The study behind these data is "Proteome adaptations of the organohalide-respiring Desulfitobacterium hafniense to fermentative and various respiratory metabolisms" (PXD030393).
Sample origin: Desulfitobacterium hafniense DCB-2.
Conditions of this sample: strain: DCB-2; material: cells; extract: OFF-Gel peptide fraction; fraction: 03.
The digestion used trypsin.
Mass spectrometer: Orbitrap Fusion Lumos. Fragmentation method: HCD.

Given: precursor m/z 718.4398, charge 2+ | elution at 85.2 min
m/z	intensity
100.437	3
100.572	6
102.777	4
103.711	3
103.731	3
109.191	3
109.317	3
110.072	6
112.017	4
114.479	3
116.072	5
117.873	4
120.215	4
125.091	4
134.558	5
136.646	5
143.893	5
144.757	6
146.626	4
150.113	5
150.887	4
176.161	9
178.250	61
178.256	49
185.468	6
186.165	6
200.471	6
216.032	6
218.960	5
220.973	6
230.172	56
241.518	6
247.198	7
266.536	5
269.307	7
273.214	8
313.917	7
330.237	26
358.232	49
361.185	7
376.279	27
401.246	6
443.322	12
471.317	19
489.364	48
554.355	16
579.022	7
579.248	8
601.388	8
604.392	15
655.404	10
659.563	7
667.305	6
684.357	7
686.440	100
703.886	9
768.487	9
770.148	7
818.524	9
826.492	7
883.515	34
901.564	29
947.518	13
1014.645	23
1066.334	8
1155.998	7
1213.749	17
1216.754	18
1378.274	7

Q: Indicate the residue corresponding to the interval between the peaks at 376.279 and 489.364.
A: A difference of 113.085 is observed; it matches leucine or isoleucine (L/I), residue mass 113.084.

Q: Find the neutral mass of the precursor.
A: By the relation M = (m/z − 1.00728) × 2, M is 1434.865 Da.

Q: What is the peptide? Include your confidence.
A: [TMT6plex]-QLM[Oxidation]TIDIK[TMT6plex]
Estimated probability: 99%

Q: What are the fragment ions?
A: 230.172 = whole tag | 330.237 = a1 | 358.232 = b1 | 376.279 = y1 | 443.322 = a2 | 471.317 = b2 | 489.364 = y2 | 554.355 = b3-CH4SO | 604.392 = y3 | 655.404 = b4-CH4SO | 686.440 = prec-CH4SO++ | 768.487 = b5-CH4SO | 818.524 = y5 | 883.515 = b6-CH4SO | 901.564 = y6-CH4SO | 947.518 = b6 | 1014.645 = y7-CH4SO

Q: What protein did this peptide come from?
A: 5-methylthioadenosine/S-adenosylhomocysteine deaminase (mtaD, B8FRL9), residues 407 to 414.

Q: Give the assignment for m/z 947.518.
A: m/z 947.518 represents b6, namely the first 6 residues (QLMTID), charge 1+.

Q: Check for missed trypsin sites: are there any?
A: It has none.

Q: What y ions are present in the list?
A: y1, y2, y3 and y5.